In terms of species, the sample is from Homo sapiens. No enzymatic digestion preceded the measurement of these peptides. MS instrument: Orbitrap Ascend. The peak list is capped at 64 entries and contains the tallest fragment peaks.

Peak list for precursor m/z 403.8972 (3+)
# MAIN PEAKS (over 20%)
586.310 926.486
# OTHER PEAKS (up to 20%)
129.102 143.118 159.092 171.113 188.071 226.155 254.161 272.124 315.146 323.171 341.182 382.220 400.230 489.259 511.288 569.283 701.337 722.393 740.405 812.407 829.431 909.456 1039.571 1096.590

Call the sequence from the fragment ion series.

Precursor m/z 403.8972 at 3+ works out to 1208.670 Da neutral mass.

y ladder as read from the C-terminus, with water plus a proton (19.018) as the base:
y? 489.259: +470.241 = an unread stretch
y? 586.310: +97.051 = P
y? 701.337: +115.027 = D
y? 829.431: +128.094 = K
y? 926.486: +97.055 = P
y? 1039.571: +113.085 = L/I
y? 1096.590: +57.019 = G
Last y -> MH+ (whole peptide): 113.09 = L/I

Reading, N- to C-terminus: LGLPKDP<gap 470.241> (unresolved stretches are given as masses). Each L may be isoleucine.

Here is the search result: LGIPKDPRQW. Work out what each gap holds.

Gap 470.241 -> RQW (470.239)
Total: 1208.667 Da calculated, 1208.670 Da from the precursor.

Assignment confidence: 99%
Annotation: a2 at 143.12 | immonium W at 159.09 | b2 at 171.11 | int PK at 226.16 | int PR at 254.16 | y2-H2O at 315.15 | int PKD at 341.18 | int PRQ at 382.22 | y3 at 489.26 | y8-H2O 2+ at 511.29 | y4-NH3 at 569.28 | y4 at 586.31 | y5 at 701.34 | int PKDPRQ at 722.39 | y6-NH3 at 812.41 | y6 at 829.43 | y7-NH3 at 909.46 | y7 at 926.49 | y8 at 1039.57 | y9 at 1096.59